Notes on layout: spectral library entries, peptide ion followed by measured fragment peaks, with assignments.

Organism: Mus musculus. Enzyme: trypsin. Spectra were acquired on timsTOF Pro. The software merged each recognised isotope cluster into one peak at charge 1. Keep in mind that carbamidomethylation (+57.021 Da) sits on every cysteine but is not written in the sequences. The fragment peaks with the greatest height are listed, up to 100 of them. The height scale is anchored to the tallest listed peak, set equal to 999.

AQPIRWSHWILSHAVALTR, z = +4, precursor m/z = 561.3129
2341.146/40 | 2242.802/51 | 2241.243/101 | 2152.157/155 | 2144.226/45
2043.135/999 y17+ | 2025.122/128 y17-H2O+ | 1978.363/30 | 1484.783/111 | 1469.854/176
1468.784/30 | 1457.772/88 b12-H2O+ | 1404.813/41 | 1388.759/50 b11+ | 1385.756/187 y12-H2O+
1382.822/48 | 1334.476/53 | 1299.693/55 | 1276.686/115 | 1266.730/150 y11+
1258.686/105 | 1248.695/97 | 1236.647/82 | 1205.612/44 | 1189.664/50
1162.595/135 b9+ | 1159.631/30 | 1134.597/79 a9+ | 1122.555/81 | 1102.600/61
1094.542/77 | 1080.644/91 y10+ | 1078.588/90 | 1076.574/34 | 1054.609/29
1051.560/36 | 1048.631/66 | 1042.613/31 | 981.526/34 | 976.514/82 b8+
969.579/32 | 967.562/189 y9+ | 964.493/189 | 948.520/145 a8+ | 935.497/119
905.550/32 | 854.480/377 y8+ | 806.860/38 | 792.468/62 | 777.416/647 internal PIRWSH
775.735/30 | 773.409/31 | 767.451/147 y7+ | 749.413/116 | 733.365/44
724.407/37 y18+++ | 723.858/41 | 721.371/43 | 707.375/94 | 679.388/163
671.377/60 | 663.381/38 | 658.425/106 | 642.383/60 | 640.356/111 internal PIRWS
638.373/37 | 630.393/547 y6+ | 596.336/39 | 576.831/42 | 574.325/36
565.307/70 | 559.357/449 y5+ | 551.282/70 | 547.511/51 | 539.244/40
523.949/42 | 521.814/82 | 511.538/66 y17++++ | 488.763/70 b8++ | 484.287/65 y9++
482.247/87 | 471.920/57 | 463.256/41 | 460.286/165 y4+ | 446.274/35
420.203/66 | 402.289/46 | 394.197/33 | 389.247/45 y3+ | 385.230/81
381.225/36 | 379.207/39 internal HAVA | 372.216/32 | 360.225/52 | 338.180/57 internal LSH
288.138/33 | 285.086/31 | 272.175/41 | 247.103/34 | 214.087/40
Certainty: secure

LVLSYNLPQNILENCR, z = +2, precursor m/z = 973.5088
2046.332/14 | 1946.006/999 p+ | 1933.856/12 | 1928.987/264 | 1911.944/24
1832.920/16 y15+ | 1733.857/31 y14+ | 1687.836/16 | 1606.790/17 | 1370.684/12 y11+
1143.552/190 y9+ | 1050.472/13 | 1046.510/12 y8+ | 1039.554/11 | 976.475/10
975.308/13 | 918.446/12 y7+ | 859.421/11 | 803.464/117 b7+ | 786.441/51 b7-NH3+
785.454/10 b7-H2O+ | 775.471/20 a7+ | 758.445/13 | 704.394/20 | 691.317/54 y5+
690.379/65 b6+ | 673.360/35 b6-NH3+ | 672.374/19 b6-H2O+ | 657.323/10 | 645.356/13
591.311/25 | 578.236/42 y4+ | 576.337/16 b5+ | 558.325/11 b5-H2O+ | 478.230/42 internal LSYN
449.189/30 y3+ | 445.248/15 | 413.274/10 b4+ | 365.144/15 internal SYN | 335.150/10 y2+
Certainty: secure